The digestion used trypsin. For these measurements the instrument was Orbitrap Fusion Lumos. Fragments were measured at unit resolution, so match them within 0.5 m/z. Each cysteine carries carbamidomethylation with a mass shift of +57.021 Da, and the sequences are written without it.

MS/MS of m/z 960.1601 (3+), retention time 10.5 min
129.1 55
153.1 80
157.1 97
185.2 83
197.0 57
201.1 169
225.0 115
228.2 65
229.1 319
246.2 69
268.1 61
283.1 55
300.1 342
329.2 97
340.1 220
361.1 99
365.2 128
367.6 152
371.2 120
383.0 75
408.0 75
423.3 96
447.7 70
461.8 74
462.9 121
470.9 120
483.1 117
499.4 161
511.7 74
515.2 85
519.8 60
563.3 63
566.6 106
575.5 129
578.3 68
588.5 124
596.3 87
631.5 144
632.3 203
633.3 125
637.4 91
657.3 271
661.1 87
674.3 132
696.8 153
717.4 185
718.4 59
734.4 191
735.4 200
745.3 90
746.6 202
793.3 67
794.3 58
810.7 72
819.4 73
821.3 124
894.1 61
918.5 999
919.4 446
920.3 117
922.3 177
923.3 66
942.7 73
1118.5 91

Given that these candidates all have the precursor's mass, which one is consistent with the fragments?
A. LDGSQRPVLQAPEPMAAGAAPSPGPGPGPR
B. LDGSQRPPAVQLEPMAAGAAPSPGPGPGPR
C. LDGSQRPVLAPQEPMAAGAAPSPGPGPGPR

Answer: B

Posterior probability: 99%
Marked peaks:
157.1,y1-H2O
201.1,a2
229.1,b2
268.1,b3-H2O
329.2,y3
461.8,b9^2
483.1,y5 or b5-H2O
563.3,y6-NH3
575.5,b11^2
632.3,b12^2
637.4,y7
657.3,b6
696.8,b13^2
717.4,y8-NH3
718.4,y8-NH3 isotope
734.4,y8
735.4,y17-H2O^2
810.7,b15^2
821.3,y9
918.5,y10
919.4,y10 isotope